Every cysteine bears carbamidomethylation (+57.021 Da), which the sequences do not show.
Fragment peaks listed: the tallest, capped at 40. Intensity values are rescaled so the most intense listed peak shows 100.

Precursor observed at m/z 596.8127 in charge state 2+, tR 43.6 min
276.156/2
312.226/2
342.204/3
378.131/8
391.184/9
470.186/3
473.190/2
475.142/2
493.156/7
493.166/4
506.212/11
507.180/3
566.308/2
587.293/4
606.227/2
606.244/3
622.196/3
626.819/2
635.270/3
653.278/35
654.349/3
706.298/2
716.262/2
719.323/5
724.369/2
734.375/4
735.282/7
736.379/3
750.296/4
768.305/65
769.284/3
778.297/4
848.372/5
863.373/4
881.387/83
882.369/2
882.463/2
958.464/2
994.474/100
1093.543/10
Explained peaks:
- y2, 276.156
- b3, 312.226
- int. ILD, 342.204
- int. DFD, 378.131
- y3, 391.184
- int. DFDD, 493.156
- y4, 506.212
- y5-H2O, 635.270
- y5, 653.278
- y6-H2O, 750.296
- y6, 768.305
- y7-H2O, 863.373
- y7, 881.387
- y8, 994.474
- y9, 1093.543
Interpretation: VVILDFDDEK
Probability: 0.99
Modifications: none
Molecular formula: C54H85N11O19
Precursor error: +7.1 ppm
Intensity explained: 82%
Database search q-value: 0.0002
Species: Chryseobacterium nematophagum
Stretches of unproven order: E9-K10

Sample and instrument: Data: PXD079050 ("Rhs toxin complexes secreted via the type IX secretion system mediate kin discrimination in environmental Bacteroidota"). The sample was sourced from Chryseobacterium nematophagum. Sample details: material: culture supernatant (secreted proteins); time: overnight culture; extract: TCA precipitation. Proteolysis was carried out with trypsin. The peptides were measured on timsTOF HT.